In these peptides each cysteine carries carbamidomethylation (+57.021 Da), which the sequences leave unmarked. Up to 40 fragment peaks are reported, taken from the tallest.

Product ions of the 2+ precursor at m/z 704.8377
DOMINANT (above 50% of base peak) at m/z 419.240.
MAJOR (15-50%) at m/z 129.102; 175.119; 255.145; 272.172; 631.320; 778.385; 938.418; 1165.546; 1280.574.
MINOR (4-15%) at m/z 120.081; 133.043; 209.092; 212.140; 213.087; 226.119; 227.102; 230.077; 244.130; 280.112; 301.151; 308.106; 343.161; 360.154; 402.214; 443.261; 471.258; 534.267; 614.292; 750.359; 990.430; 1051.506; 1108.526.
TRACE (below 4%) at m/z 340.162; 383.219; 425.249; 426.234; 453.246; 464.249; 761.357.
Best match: KDGGLCFPDFPR
Assignment confidence: 99%
Mods: only the fixed ones; Chemical formula: C63H93N17O18S; Theoretical neutral mass: 1407.6605 Da; Mass error: +0.2 ppm; Observed mass: 1407.661 Da; Residues the ladder does not order: none
Identified fragments: 419.240 = y3, 631.320 = y5, 1165.546 = y10, 1280.574 = y11, 938.418 = y7, 778.385 = y6, 255.145 = y2-NH3, 272.172 = y2, 175.119 = y1, 226.119 = b2-H2O, 443.261 = a5, 244.130 = b2, 614.292 = y5-NH3, 402.214 = y3-NH3, 1108.526 = y9, 360.154 = int FPD, 1051.506 = y8, 120.081 = imm(F), 230.077 = int DGG, 990.430 = b9, 213.087 = int PD, 280.112 = int CF-CO, 227.102 = b2-NH3, 471.258 = b5, 301.151 = b3, 343.161 = int DGGL, 308.106 = int CF, 534.267 = y4, 133.043 = imm(C(cam)), 761.357 = y6-NH3, 453.246 = b5-H2O, 340.162 = b4-H2O

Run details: Sample conditions: run type: standard. Fragmentation = HCD. Sample: chemically synthesised peptides.